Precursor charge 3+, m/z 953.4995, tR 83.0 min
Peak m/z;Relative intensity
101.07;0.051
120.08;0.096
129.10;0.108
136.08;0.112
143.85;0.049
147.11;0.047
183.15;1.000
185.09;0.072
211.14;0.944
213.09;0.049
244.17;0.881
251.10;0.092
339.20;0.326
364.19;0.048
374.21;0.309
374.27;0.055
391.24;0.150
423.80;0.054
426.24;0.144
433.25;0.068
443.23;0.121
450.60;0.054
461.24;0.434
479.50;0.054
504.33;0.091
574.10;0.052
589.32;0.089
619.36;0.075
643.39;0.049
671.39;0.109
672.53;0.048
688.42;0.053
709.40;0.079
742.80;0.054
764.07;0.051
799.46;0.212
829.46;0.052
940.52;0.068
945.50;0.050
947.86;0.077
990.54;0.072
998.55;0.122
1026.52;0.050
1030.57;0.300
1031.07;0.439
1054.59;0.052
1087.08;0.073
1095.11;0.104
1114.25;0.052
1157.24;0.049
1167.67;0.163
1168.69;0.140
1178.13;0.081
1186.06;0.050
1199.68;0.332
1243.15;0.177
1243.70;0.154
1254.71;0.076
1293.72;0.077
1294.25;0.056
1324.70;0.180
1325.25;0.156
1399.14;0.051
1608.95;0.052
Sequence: PLYSPLQPDIEQGKLQM(ox)WVDLFPK
ID confidence: highly likely
Formula: C134H204N30O37S; Mass error: +1.5 ppm; Intensity explained: 58%; Cleavages seen: 8 of 23; Protein match: Dysferlin (DYSF, O75923); Position in protein: 1769-1792; Measured neutral mass: 2857.477 Da
Matched peaks: 101.07 immonium Q | 120.08 immonium F | 129.10 y1-H2O | 136.08 immonium Y | 147.11 y1 | 183.15 a2 | 185.09 internal SP | 211.14 b2 | 213.09 internal PD | 244.17 y2 | 251.10 internal YS | 339.20 internal PLQ | 364.19 internal LYS | 374.21 b3 | 391.24 y3 | 426.24 internal SPLQ | 433.25 a4 | 443.23 b4-H2O | 461.24 b4 | 504.33 y4 | 671.39 b6 | 1243.15 y21(2+) | 1324.70 y22(2+)

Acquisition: Derived from Homo sapiens. The enzyme used for digestion was trypsin. Tandem mass spectra were obtained by HCD.